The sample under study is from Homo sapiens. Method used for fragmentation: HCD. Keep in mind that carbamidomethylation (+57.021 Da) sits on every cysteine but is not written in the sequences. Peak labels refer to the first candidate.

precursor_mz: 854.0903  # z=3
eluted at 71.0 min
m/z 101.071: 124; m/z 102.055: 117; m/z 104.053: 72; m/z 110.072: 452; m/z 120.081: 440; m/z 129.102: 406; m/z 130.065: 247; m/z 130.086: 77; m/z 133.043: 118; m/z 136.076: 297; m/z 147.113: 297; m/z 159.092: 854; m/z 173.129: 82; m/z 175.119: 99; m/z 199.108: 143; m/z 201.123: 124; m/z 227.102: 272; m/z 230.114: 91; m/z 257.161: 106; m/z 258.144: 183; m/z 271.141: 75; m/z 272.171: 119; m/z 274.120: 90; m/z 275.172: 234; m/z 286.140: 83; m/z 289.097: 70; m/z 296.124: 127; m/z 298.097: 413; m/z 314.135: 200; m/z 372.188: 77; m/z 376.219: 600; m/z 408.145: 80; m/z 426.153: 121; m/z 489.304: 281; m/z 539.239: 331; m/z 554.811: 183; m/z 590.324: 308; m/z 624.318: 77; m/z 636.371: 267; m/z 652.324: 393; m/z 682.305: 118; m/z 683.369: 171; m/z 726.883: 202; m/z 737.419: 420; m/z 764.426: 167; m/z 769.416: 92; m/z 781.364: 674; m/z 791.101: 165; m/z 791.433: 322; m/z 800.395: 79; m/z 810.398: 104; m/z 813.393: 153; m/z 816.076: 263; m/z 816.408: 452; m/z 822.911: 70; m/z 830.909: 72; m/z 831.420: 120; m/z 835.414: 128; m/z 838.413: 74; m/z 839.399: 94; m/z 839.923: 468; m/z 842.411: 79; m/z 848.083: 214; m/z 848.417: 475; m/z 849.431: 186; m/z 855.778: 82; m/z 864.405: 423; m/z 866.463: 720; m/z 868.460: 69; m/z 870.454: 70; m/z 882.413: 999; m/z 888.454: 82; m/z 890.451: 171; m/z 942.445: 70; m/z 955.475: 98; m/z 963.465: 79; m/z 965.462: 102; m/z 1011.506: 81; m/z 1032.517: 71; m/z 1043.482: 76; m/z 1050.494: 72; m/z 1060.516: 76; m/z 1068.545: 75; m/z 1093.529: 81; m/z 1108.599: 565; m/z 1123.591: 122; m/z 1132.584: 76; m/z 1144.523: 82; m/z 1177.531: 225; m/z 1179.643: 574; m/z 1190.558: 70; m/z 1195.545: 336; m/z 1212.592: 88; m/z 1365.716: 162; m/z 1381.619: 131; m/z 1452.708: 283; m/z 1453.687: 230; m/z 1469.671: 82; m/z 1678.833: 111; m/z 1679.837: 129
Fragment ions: 1108.599 = y9, 554.811 = y9++, 1179.643 = y10 +A, 590.324 = y10++, 1365.716 = y11 +W, 683.369 = y11++, 726.883 = y12++ +S, 1678.833 = y14 +PE, 839.923 = y14++, 890.451 = y15++ +T, 1011.506 = y17++ +LE, 298.097 = b2 +HC, 426.153 = b3 +Q, 539.239 = b4 +L, 652.324 = b5 +L, 781.364 = b6 +E, 882.413 = b7 +T, 1195.545 = b10 +PES, 1381.619 = b11 +W, 831.420 = y14-NH3++, 1123.591 = y19-NH3++, 408.145 = b3-H2O, 864.405 = b7-H2O, 1177.531 = b10-H2O, 682.305 = b11-H2O++, 848.083 = p-H2O+++, 848.417 = p-NH3+++, 199.108 = int. TP, 227.102 = int. PE, 258.144 = int. KE, 296.124 = int. PES-H2O, 314.135 = int. PES, 101.071 = Imm-Q, 102.055 = Imm-E, 110.072 = Imm-H, 120.081 = Imm-F, 133.043 = Imm-C(cam), 159.092 = Imm-W, 1679.837 = y14 13C
Peptide call: HCQLLETPESWAKETFLTQ[Deamidated]KL
ID confidence: strong
Modifications: deamidation on Q19
Precursor error: -7.4 ppm
Protein's organism: Homo sapiens